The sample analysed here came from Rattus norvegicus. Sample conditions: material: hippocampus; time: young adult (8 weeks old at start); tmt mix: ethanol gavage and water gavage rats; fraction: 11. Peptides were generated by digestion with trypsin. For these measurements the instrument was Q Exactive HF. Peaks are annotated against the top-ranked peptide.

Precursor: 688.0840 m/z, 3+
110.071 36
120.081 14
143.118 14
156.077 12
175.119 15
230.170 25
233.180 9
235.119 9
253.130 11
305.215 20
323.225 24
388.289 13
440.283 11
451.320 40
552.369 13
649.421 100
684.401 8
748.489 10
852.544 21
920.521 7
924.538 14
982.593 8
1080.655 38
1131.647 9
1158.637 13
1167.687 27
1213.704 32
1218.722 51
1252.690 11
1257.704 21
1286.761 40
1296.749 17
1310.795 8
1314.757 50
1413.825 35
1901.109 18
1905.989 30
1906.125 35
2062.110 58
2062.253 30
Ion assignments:
451.32  y1+
552.37  y2+
649.42  y3+
748.49  y4+
982.59  y6+
852.54  b2+
1080.66  b4+
1167.69  b5+
1314.76  b6+
1413.83  b7+
1296.75  b6-H2O+
1286.76  a6+
120.08  Imm-F
305.22  whole tag
Ranking: {"[TMTpro]-K[TMTpro]DIDSFVPTK[TMTpro]": "high"}
PTMs: a TMTpro tag on the N-terminus, a TMTpro tag on K1 and a TMTpro tag on K10
Monoisotopic mass: 2061.2292 Da
Intensity explained: 45%
Protein match: Dihydrolipoyllysine-residue acetyltransferase component of pyruvate dehydrogenase complex, mitochondrial (Dlat, P08461)
Observed mass: 2061.230 Da
Residues whose order the peaks leave open: K1-D2, I3-D4